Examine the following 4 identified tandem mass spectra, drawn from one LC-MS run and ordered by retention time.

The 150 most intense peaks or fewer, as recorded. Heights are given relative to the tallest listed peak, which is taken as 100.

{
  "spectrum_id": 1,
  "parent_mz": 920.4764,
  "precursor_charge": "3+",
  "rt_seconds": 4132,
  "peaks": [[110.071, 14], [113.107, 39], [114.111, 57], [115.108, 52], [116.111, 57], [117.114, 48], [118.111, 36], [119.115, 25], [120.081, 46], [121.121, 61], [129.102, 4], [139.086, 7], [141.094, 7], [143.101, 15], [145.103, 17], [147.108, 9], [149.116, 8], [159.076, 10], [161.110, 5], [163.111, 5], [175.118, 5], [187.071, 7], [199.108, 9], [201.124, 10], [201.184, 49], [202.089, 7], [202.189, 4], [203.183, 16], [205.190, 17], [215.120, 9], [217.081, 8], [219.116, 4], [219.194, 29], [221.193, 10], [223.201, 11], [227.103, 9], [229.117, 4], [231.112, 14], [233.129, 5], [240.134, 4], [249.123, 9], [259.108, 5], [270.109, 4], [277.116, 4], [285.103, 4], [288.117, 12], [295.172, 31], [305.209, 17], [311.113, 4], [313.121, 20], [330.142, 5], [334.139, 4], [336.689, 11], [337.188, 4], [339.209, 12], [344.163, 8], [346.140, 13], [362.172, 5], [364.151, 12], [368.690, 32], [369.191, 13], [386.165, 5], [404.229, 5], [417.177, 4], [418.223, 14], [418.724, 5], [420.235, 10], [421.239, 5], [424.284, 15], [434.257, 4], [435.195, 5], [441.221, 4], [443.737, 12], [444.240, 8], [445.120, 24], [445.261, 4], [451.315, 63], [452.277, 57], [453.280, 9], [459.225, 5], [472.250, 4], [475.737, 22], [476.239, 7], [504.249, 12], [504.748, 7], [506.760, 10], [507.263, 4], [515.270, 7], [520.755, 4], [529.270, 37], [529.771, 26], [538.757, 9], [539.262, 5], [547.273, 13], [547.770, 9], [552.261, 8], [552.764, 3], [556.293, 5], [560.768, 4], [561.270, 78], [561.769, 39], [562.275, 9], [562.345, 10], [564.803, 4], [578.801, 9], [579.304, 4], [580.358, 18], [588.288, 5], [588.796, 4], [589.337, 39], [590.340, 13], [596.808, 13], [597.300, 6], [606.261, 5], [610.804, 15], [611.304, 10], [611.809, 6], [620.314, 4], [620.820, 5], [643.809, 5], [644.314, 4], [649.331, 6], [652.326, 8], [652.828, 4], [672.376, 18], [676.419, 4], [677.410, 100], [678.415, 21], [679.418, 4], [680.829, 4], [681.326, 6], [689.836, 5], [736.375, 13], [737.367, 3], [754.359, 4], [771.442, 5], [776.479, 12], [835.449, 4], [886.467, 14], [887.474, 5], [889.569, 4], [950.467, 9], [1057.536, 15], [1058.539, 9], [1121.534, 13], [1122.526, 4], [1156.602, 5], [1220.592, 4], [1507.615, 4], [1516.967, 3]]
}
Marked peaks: 110.071 = Imm-H, 113.107 = tag reporter, 114.111 = tag reporter, 115.108 = tag reporter, 116.111 = tag reporter, 117.114 = tag reporter, 118.111 = tag reporter, 119.115 = tag reporter, 121.121 = tag reporter, 159.076 = int(TG), 187.071 = int(GE), 199.108 = int(PE-CO), 201.124 = int(VT), 217.081 = int(TD), 227.103 = int(PE), 229.117 = int(DL), 231.112 = int(FT-H2O), 249.123 = int(FT), 259.108 = int(EF-H2O), 270.109 = int(TGE-H2O), 277.116 = int(EF), 285.103 = int(HM(+15.99)), 288.117 = int(TGE), 295.172 = b_2++, 305.209 = tag ion, 334.139 = int(GEF), 339.209 = y_3++, 346.140 = int(FTD-H2O), 364.151 = int(FTD), 368.690 = b_3++, 369.191 = b_3++ 13C, 386.165 = int(VDGN), 418.223 = b_4++, 418.724 = b_4++ 13C, 424.284 = a_1, 451.315 = y_1, 452.277 = b_1, 453.280 = b_1 13C, 475.737 = b_5++, 476.239 = b_5++ 13C, 504.249 = b_6++, 504.748 = b_6++ 13C, 552.261 = b_7-H2O++, 552.764 = b_7-H2O++ 13C, 561.270 = b_7++, 561.769 = b_7++ 13C, 562.275 = b_7++ 13C2, 562.345 = y_2-H2O, 580.358 = y_2, 589.337 = b_2, 590.340 = b_2 13C, 610.804 = b_8++, 611.304 = b_8++ 13C, 611.809 = b_8++ 13C2, 652.326 = b_9-H2O++, 652.828 = b_9-H2O++ 13C, 672.376 = b_3-CH4SO, 677.410 = y_3, 678.415 = y_3 13C, 679.418 = y_3 13C2, 680.829 = b_10-H2O++, 681.326 = b_10-NH3++, 689.836 = b_10++, 736.375 = b_3, 737.367 = b_3 13C, 754.359 = b_11++, 771.442 = b_4-CH4SO, 776.479 = y_4, 886.467 = b_5-CH4SO, 887.474 = b_5-CH4SO 13C, 889.569 = y_5, 950.467 = b_5, 1057.536 = b_7-CH4SO, 1058.539 = b_7-CH4SO 13C, 1121.534 = b_7, 1122.526 = b_7 13C, 1156.602 = b_8-CH4SO, 1220.592 = b_8
Interpretation: (+304.21)-FHM(+15.99)VDGNVTGEFTDLVPEK(+304.21) (99%)
PTMs: an iTRAQ 8-plex tag on the N-terminus, oxidation on M3 and an iTRAQ 8-plex tag on K19 | Calculated monoisotopic mass: 2758.4097 Da

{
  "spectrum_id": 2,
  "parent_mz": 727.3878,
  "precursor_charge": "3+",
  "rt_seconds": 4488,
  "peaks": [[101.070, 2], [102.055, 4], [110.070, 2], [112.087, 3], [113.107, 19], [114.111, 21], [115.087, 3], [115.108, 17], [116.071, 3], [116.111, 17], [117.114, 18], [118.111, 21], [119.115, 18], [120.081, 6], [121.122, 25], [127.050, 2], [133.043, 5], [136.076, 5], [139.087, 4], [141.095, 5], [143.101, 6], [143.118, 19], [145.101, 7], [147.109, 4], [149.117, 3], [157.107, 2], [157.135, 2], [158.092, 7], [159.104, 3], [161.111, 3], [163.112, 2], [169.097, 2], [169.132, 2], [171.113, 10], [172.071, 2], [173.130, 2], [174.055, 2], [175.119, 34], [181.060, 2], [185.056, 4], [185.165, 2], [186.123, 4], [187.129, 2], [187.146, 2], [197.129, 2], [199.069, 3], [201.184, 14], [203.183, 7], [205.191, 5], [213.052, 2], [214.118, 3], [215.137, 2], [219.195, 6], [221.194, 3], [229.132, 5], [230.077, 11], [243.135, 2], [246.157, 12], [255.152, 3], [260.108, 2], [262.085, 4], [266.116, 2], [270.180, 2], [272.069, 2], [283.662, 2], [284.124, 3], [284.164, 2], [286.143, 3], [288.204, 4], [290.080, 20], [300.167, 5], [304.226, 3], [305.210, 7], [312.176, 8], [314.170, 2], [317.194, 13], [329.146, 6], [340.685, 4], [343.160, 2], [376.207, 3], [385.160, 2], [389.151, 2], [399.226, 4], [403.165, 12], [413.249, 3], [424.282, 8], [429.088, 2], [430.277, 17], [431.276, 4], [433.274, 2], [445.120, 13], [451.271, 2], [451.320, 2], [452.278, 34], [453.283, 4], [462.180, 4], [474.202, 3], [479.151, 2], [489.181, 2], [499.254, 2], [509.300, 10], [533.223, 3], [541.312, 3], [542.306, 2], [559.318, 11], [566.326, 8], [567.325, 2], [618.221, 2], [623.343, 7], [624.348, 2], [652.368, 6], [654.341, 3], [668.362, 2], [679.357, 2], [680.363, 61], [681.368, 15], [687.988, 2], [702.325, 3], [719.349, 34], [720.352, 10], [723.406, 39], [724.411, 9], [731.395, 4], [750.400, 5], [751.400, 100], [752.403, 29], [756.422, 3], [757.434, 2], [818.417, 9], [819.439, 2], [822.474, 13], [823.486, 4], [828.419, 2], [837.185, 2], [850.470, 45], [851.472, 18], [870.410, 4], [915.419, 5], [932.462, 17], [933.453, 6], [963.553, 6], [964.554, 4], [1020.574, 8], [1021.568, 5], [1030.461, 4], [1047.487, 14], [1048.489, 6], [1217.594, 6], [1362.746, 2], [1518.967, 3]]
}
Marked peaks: 102.055 = Imm-E, 112.087 = Imm-R-NH3, 113.107 = tag reporter, 114.111 = tag reporter, 115.108 = tag reporter, 116.111 = tag reporter, 117.114 = tag reporter, 118.111 = tag reporter, 119.115 = tag reporter, 121.122 = tag reporter, 133.043 = Imm-C(cam), 143.118 = int(AV-CO), 157.107 = y_1-H2O, 158.092 = y_1-NH3, 171.113 = int(AV), 172.071 = int(GGG), 175.119 = y_1, 186.123 = int(NV-CO), 214.118 = int(NV), 215.137 = int(EL-CO), 229.132 = y_2-NH3, 230.077 = int(DN), 243.135 = int(EL), 246.157 = y_2, 260.108 = int(VC(+57.02)), 262.085 = int(C(+57.02)E-CO), 270.180 = int(VLG), 272.069 = int(C(+57.02)E-H2O), 286.143 = int(GID), 290.080 = int(C(+57.02)E), 300.167 = y_3-NH3, 305.210 = tag ion, 314.170 = int(ELA), 317.194 = y_3, 329.146 = int(DNV), 343.160 = int(IDN), 389.151 = int(VC(+57.02)E), 399.226 = int(LGID), 403.165 = int(C(+57.02)EL), 413.249 = y_4-NH3, 424.282 = a_1, 430.277 = y_4, 431.276 = y_4 13C, 452.278 = b_1, 453.283 = b_1 13C, 474.202 = int(C(+57.02)ELA), 489.181 = int(DNVC(+57.02)), 509.300 = b_2, 541.312 = y_5-H2O, 559.318 = y_5, 566.326 = b_3, 567.325 = b_3 13C, 623.343 = b_4, 624.348 = b_4 13C, 652.368 = a_5, 680.363 = b_5, 681.368 = b_5 13C, 702.325 = y_6-NH3, 719.349 = y_6, 720.352 = y_6 13C, 723.406 = a_6, 724.411 = a_6 13C, 751.400 = b_6, 752.403 = b_6 13C, 818.417 = y_7, 822.474 = a_7, 823.486 = a_7 13C, 850.470 = b_7, 851.472 = b_7 13C, 932.462 = y_8, 933.453 = y_8 13C, 963.553 = b_8, 964.554 = b_8 13C, 1020.574 = b_9, 1021.568 = b_9 13C, 1030.461 = y_9-NH3, 1047.487 = y_9, 1048.489 = y_9 13C, 1217.594 = y_11, 1362.746 = b_12
Interpretation: (+304.21)-FGGGGAVLGIDNVC(+57.02)ELAAR (99%)
PTMs: an iTRAQ 8-plex tag on the N-terminus and carbamidomethylation on C14 | Calculated monoisotopic mass: 2179.1362 Da

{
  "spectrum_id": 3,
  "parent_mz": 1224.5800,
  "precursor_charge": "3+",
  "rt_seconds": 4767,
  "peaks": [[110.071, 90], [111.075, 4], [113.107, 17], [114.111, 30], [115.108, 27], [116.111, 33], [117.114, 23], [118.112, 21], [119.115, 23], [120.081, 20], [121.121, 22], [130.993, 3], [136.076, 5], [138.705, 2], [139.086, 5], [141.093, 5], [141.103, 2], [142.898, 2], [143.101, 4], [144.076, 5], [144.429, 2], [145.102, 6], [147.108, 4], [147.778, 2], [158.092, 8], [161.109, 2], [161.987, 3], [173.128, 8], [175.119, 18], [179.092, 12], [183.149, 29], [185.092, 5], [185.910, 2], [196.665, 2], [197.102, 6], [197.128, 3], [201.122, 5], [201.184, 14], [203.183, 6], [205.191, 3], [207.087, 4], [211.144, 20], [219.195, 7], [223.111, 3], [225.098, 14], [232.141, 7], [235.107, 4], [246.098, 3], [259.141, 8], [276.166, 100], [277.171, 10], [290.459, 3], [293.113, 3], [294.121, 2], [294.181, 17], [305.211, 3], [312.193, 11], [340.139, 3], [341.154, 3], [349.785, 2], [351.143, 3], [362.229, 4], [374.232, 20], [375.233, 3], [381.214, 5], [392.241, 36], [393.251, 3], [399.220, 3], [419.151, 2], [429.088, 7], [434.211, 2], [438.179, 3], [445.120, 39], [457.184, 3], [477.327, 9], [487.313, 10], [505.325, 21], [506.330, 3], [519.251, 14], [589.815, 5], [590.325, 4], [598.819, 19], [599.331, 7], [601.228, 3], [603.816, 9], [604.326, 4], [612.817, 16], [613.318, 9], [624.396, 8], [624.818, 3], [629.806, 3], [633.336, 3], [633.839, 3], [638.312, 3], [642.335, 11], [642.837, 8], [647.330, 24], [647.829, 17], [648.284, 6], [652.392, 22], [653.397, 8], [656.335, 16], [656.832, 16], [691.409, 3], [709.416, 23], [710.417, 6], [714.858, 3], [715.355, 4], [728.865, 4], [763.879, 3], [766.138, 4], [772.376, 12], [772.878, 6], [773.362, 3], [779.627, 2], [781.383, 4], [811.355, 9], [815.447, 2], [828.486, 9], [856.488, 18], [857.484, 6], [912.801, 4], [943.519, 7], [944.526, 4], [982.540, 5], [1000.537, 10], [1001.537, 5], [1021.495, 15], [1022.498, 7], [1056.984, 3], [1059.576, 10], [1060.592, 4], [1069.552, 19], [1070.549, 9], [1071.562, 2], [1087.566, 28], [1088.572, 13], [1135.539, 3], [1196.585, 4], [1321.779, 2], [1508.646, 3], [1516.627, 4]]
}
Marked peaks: 110.071 = Imm-H, 111.075 = Imm-H 13C, 113.107 = tag reporter, 114.111 = tag reporter, 115.108 = tag reporter, 116.111 = tag reporter, 117.114 = tag reporter, 118.112 = tag reporter, 119.115 = tag reporter, 121.121 = tag reporter, 136.076 = Imm-Y, 158.092 = y_1-NH3, 173.128 = int(TV-CO), 175.119 = y_1, 183.149 = int(PI-CO), 185.092 = int(SP), 197.102 = int(SH-CO), 201.122 = int(TV), 207.087 = int(SH-H2O), 211.144 = int(PI), 225.098 = int(SH), 235.107 = int(FS), 259.141 = y_2-NH3, 276.166 = y_2, 277.171 = y_2 13C, 293.113 = int(YE), 294.181 = int(PIT-H2O), 305.211 = tag ion, 312.193 = int(PIT), 392.241 = b_1, 393.251 = b_1 13C, 399.220 = int(SPIT), 477.327 = a_2, 487.313 = b_2-H2O, 505.325 = b_2, 506.330 = b_2 13C, 519.251 = y_5, 603.816 = b_9-H2O++, 604.326 = b_9-H2O++ 13C, 612.817 = b_9++, 613.318 = b_9++ 13C, 624.396 = a_3, 647.330 = b_10-H2O++, 647.829 = b_10-H2O++ 13C, 648.284 = y_6, 652.392 = b_3, 653.397 = b_3 13C, 656.335 = b_10++, 656.832 = b_10++ 13C, 691.409 = b_4-H2O, 709.416 = b_4, 710.417 = b_4 13C, 728.865 = b_11-H2O++, 772.376 = b_12-H2O++, 772.878 = b_12-H2O++ 13C, 781.383 = b_12++, 811.355 = y_7, 828.486 = a_5, 856.488 = b_5, 857.484 = b_5 13C, 943.519 = b_6, 944.526 = b_6 13C, 982.540 = b_7-H2O, 1000.537 = b_7, 1001.537 = b_7 13C, 1021.495 = y_9, 1022.498 = y_9 13C, 1059.576 = a_8, 1060.592 = a_8 13C, 1069.552 = b_8-H2O, 1070.549 = b_8-H2O 13C, 1071.562 = b_8-H2O 13C2, 1087.566 = b_8, 1088.572 = b_8 13C, 1135.539 = y_10
Interpretation: (+304.21)-SLFGFSGSHSYSPITVESDFSNPLYEAGDTR (99%)
PTMs: an iTRAQ 8-plex tag on the N-terminus | Calculated monoisotopic mass: 3670.7370 Da

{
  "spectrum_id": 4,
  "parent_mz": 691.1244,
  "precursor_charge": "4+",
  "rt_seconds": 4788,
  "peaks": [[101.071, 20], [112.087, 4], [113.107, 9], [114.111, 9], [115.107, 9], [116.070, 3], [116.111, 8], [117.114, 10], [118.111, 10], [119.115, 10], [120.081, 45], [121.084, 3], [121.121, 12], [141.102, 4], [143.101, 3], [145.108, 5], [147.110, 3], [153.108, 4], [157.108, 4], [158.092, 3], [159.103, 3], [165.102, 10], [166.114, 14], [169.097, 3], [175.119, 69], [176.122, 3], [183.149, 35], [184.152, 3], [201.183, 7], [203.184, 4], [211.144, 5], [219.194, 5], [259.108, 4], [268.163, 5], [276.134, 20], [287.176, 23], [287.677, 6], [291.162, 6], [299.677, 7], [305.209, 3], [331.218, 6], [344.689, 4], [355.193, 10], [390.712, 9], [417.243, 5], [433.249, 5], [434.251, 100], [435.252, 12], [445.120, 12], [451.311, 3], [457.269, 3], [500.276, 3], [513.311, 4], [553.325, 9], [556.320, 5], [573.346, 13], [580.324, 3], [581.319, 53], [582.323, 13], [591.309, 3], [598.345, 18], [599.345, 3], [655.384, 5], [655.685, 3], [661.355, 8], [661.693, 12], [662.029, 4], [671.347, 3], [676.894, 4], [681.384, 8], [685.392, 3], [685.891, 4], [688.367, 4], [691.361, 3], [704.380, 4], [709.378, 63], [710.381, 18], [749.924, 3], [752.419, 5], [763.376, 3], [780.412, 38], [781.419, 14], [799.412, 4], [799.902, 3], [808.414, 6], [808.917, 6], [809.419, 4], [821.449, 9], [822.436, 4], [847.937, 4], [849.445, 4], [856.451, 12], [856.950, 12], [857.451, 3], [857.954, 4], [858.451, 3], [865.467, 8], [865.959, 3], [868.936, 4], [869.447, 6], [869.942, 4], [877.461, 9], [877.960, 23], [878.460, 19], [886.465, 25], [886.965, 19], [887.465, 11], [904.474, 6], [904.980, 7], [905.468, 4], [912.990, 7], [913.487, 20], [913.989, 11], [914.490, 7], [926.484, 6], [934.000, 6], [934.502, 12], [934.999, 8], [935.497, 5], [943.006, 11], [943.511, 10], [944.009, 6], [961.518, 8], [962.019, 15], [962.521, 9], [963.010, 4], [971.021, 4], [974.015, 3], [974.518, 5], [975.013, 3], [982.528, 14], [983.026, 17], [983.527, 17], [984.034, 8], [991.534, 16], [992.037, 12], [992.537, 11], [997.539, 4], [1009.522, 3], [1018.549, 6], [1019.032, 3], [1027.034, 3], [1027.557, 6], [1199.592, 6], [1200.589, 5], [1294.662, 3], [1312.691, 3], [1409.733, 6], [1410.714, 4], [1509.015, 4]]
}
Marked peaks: 101.071 = Imm-Q, 112.087 = Imm-R-NH3, 113.107 = tag reporter, 114.111 = tag reporter, 115.107 = tag reporter, 116.111 = tag reporter, 117.114 = tag reporter, 118.111 = tag reporter, 119.115 = tag reporter, 121.121 = tag reporter, 141.102 = int(AP-CO), 157.108 = y_1-H2O, 158.092 = y_1-NH3, 166.114 = y_2++, 169.097 = int(AP), 175.119 = y_1, 176.122 = y_1 13C, 183.149 = int(PI-CO), 184.152 = int(PI-CO) 13C, 211.144 = int(PI), 268.163 = int(PIG), 276.134 = int(FQ), 287.176 = y_4++, 287.677 = y_4++ 13C, 305.209 = tag ion, 331.218 = y_2, 344.689 = y_5++, 355.193 = int(PIGS), 434.251 = b_1, 435.252 = b_1 13C, 457.269 = y_11+++, 500.276 = y_12+++, 553.325 = a_2, 556.320 = y_4-NH3, 573.346 = y_4, 581.319 = b_2, 582.323 = b_2 13C, 591.309 = y_15+++, 661.355 = y_17+++, 661.693 = y_17+++ 13C, 662.029 = y_17+++ 13C2, 671.347 = y_5-NH3, 676.894 = y_11-NH3++, 681.384 = a_3, 685.392 = y_11++, 685.891 = y_11++ 13C, 688.367 = y_5, 709.378 = b_3, 710.381 = b_3 13C, 749.924 = y_12++, 752.419 = a_4, 763.376 = b_4-NH3, 780.412 = b_4, 781.419 = b_4 13C, 799.412 = y_6-H2O, 849.445 = y_14-NH3++, 877.461 = b_5, 877.960 = y_15-NH3++, 878.460 = y_15-NH3++ 13C, 886.465 = y_15++, 886.965 = y_15++ 13C, 887.465 = y_15++ 13C2, 913.487 = y_7-NH3, 914.490 = y_7-NH3 13C, 934.000 = y_16-H2O++, 934.502 = y_16-NH3++, 934.999 = y_16-NH3++ 13C, 935.497 = y_16-NH3++ 13C2, 943.006 = y_16++, 943.511 = y_16++ 13C, 944.009 = y_16++ 13C2, 982.528 = y_17-H2O++, 983.026 = y_17-H2O++ 13C, 983.527 = y_17-H2O++ 13C2, 984.034 = y_17-H2O++ 13C3, 991.534 = y_17++, 992.037 = y_17++ 13C, 992.537 = y_17++ 13C2, 1018.549 = y_18-NH3++, 1027.034 = y_18++
Interpretation: (+304.21)-EFQAPIGSEEGLRLLEDLERR (99%)
PTMs: an iTRAQ 8-plex tag on the N-terminus | Calculated monoisotopic mass: 2760.4713 Da

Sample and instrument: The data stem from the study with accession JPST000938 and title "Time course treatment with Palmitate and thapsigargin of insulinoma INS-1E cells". Sample from Rattus rattus. Sample conditions: material: INS-1E insulinoma cells; strain: INS-1E. The proteins underwent trypsin digestion. These are HCD spectra acquired on LTQ Orbitrap Velos.